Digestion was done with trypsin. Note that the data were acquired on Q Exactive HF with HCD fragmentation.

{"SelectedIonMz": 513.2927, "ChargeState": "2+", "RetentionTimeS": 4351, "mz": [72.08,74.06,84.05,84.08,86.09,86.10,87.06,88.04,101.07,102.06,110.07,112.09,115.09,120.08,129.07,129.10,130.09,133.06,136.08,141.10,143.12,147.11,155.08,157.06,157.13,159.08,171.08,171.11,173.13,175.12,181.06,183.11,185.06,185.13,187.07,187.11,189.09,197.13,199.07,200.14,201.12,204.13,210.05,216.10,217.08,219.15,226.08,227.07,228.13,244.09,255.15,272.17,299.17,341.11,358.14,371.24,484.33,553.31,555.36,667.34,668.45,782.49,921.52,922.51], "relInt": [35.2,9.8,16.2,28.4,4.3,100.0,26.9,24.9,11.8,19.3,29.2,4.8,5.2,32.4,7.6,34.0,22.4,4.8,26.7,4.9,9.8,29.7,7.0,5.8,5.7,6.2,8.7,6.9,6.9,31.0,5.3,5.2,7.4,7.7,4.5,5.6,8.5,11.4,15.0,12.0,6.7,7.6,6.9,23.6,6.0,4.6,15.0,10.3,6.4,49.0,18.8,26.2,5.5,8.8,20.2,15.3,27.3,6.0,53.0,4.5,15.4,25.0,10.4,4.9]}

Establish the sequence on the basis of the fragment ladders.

For precursor m/z 513.2927 and charge 2+: neutral mass 1024.571 Da.

Reading from the C-terminal end, the y series starts at water plus a proton (19.018):
y1 175.12: +156.10 = R
y2 272.17: +97.05 = P
y3 371.24: +99.07 = V
y4 484.33: +113.09 = L/I
y5 555.36: +71.03 = A
y6 668.45: +113.09 = L/I
y7 782.49: +114.04 = N
Taking the last y ion from MH+ leaves 243.09 = possibly D + Q, or E + N, or G + W

We read the b series from the N-terminus, starting from a proton (1.007):
b2 244.09: +243.08 = possibly D + Q, or E + N, or G + W
b3 358.14: +114.05 = N

Partial sequence: [243.08 Da]NLALVPR. Each L may be isoleucine.

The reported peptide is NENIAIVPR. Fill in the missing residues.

NE accounts for the 243.08 gap (calc. 243.086).
Its calculated mass is 1024.567 Da, and the precursor gives 1024.571.

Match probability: 99%
Ion assignments:
86.10  immonium L/I
555.36  y5
244.09  b2
72.08  immonium V
175.12  y1
484.33  y4
87.06  a1
272.17  y2
782.49  y7
216.10  a2
358.14  b3
102.06  immonium E
255.15  y2-NH3
84.05  immonium E-H2O
668.45  y6
371.24  y3
226.08  b2-H2O
200.14  internal-NI-CO
197.13  internal-VP
227.07  b2-NH3
341.11  b3-NH3
185.13  internal-IA
228.13  internal-NI
157.13  internal-IA-CO
299.17  internal-NIA
112.09  immonium R-NH3